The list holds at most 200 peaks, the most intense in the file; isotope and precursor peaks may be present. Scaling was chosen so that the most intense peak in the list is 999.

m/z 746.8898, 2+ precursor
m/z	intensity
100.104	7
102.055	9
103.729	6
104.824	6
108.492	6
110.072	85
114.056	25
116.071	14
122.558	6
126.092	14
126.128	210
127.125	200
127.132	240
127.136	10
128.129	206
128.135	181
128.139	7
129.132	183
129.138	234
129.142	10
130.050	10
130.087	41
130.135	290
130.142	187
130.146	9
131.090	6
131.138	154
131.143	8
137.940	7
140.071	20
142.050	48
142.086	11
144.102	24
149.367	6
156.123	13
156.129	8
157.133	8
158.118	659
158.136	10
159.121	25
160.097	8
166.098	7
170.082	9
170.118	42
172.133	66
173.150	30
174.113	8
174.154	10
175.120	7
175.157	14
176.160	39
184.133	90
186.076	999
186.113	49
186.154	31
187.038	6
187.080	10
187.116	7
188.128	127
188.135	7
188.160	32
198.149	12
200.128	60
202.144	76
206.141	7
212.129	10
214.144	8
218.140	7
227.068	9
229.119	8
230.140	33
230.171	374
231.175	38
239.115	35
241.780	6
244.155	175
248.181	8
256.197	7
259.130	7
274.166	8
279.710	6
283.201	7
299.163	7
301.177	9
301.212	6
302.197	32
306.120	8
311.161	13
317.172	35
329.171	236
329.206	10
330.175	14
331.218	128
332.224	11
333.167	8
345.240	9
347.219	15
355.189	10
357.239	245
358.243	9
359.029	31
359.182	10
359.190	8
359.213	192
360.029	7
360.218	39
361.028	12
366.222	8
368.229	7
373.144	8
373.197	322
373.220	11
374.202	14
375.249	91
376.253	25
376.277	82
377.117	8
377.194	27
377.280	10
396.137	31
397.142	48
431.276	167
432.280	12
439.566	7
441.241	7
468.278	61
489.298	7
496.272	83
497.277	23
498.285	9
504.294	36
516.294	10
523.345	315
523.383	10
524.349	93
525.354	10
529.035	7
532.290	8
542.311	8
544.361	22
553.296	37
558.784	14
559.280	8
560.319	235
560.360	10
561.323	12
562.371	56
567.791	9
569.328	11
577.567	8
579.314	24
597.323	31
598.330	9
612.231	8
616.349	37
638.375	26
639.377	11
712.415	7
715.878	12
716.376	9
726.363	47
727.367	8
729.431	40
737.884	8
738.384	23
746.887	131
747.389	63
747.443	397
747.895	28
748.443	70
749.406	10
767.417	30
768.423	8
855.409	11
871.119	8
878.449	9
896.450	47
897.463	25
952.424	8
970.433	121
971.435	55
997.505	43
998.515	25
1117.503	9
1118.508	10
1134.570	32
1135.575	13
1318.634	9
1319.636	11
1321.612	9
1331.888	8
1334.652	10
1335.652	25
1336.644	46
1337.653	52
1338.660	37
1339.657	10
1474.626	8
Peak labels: y1 = 376.277 | y2 = 523.345 | y3 = 638.375 | y4 = 767.417 | y5 = 896.450 | y6 = 997.505 | y7 = 1134.570 | y7++ = 567.791 | b1 = 359.213 | b2 = 496.272 | b3 = 597.323 | b4 = 726.363 | b5 = 855.409 | b6 = 970.433 | b7 = 1117.503 | y4-H2O = 749.406 | y5-H2O = 878.449 | y7-H2O++ = 558.784 | b3-H2O = 579.314 | b6-H2O = 952.424 | a1 = 331.218 | a2 = 468.278 | a3 = 569.328 | parent-H2O++ = 737.884 | parent-NH3++ = 738.384 | parent++ = 746.887 | E immonium = 102.055 | H immonium = 110.072 | cleaved tag = 230.171 | reporter ion = 126.128 | reporter ion = 127.125 | reporter ion = 127.132 | reporter ion = 127.136 | reporter ion = 128.129 | reporter ion = 128.135 | reporter ion = 128.139 | reporter ion = 129.132 | reporter ion = 129.138 | reporter ion = 129.142 | reporter ion = 130.135 | reporter ion = 130.142 | reporter ion = 130.146 | reporter ion = 131.138 | reporter ion = 131.143 | cleaved tag isotope = 231.175 | a1 isotope = 332.224 | b1 isotope = 360.218 | y1 isotope = 377.280 | b2 isotope = 497.277 | b2 2nd isotope = 498.285 | y2 isotope = 524.349 | y2 2nd isotope = 525.354 | y7-H2O++ isotope = 559.280 | b3 isotope = 598.330 | y3 isotope = 639.377 | b4 isotope = 727.367 | parent++ isotope = 747.389 | parent++ 2nd isotope = 747.895 | y4 isotope = 768.423 | b6 isotope = 971.435 | y6 isotope = 998.515 | b7 isotope = 1118.508 | y7 isotope = 1135.575
Top candidate: [TMT6plex]-EHTEEDFK[TMT6plex] [99%]
Modified residues: a TMT 6/10/11-plex tag on the N-terminus and a TMT 6/10/11-plex tag on K8 | Matched intensity: 44% | Backbone bonds with an ion: 7 of 7 | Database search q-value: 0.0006 | Species: Mus musculus | Neutral mass: 1491.765 Da

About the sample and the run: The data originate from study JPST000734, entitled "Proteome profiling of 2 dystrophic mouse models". organism=Mus musculus. Sample details: strain: C57BL/6 background; material: tibialis anterior muscle; health: mixed: healthy and Duchenne muscular dystrophy models; time: 80 weeks of age; multiplexed genotypes: wild type, mdx, mdx52 (3 mice each); fraction: IEF fraction 40. Enzyme used for proteolysis: trypsin. Instrument: Q Exactive (fragmentation by HCD).